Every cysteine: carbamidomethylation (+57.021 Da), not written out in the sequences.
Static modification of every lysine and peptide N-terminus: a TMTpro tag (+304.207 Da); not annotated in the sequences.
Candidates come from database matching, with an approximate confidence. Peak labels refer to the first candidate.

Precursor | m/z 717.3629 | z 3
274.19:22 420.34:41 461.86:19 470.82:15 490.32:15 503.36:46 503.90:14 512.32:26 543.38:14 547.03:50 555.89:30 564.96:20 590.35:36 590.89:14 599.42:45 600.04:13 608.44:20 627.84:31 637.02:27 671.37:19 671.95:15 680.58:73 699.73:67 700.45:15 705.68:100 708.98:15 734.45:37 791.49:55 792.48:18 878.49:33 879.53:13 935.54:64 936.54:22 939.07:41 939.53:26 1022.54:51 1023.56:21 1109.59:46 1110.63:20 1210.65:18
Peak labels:
274.19 → y2+
420.34 → b5++
470.82 → b6++
490.32 → y4+
543.38 → b2+
564.96 → b8++
599.42 → b9-H2O++
608.44 → b9++
627.84 → b10-H2O++
637.02 → b10++
671.37 → b11-H2O++
680.58 → b11++
708.98 → b12++
734.45 → y6+
791.49 → y7+
792.48 → y7+ M+1
878.49 → y8+
879.53 → y8+ M+1
935.54 → y9+
936.54 → y9+ M+1
939.07 → b16++
1022.54 → y10+
1109.59 → y11+
1210.65 → y12+
Rank 1: HTS[-18.0106]VQTTSSGSGPFTDVR, 0.75; HT[-18.0106]SVQTTSSGSGPFTDVR, 0.10
Localization is not certain.
Source protein: Fibronectin (FN1, P02751); Measured neutral mass: 2149.067 Da

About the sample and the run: Organism of origin: Homo sapiens. Sample details: material: cultured cells; extract: OOPS interface (RNA-bound proteins); mixed conditions: mesothelioma patient-derived cell lines 7T, 8T, 13T and healthy primary control cells. enzyme=trypsin. MS/MS on Orbitrap Fusion Lumos, fragmentation by CID. Fragment m/z values are accurate only to about 0.5.